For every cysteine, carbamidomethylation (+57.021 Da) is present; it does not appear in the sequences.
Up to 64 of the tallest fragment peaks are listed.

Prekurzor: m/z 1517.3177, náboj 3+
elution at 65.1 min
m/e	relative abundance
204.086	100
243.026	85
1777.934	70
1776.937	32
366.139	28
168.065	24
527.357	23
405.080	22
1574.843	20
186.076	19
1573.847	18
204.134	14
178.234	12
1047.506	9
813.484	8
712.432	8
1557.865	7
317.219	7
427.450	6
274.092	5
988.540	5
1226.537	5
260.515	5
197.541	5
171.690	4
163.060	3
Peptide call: GVFITNETGQPLIGK, glycosylated (about 2976 Da of glycan, composition uncertain)
Conf.: probable, 90%
Annotation: 168.065 HexNAc-2H2O oxonium | 186.076 HexNAc-H2O oxonium | 204.086 HexNAc oxonium | 204.134 y2 | 274.092 NeuAc-H2O oxonium | 317.219 y3 | 366.139 HexHexNAc oxonium | 527.357 y5 | 712.432 y7 | 813.484 y8 | 1047.506 b10 | 1573.847 Y0 | 1574.843 Y0 13C | 1776.937 Y1

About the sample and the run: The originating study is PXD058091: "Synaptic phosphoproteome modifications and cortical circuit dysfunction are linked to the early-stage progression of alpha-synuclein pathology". The biological material was derived from Mus musculus. Experimental condition: strain: C57; material: sensorimotor cortex homogenate; treatment: monomeric alpha-synuclein (control); time: 3 months post-injection; extract: phosphopeptide enrichment (PolyMAC). The sample was digested using trypsin. Mass spectrometer Orbitrap Fusion Lumos, fragmentation HCD.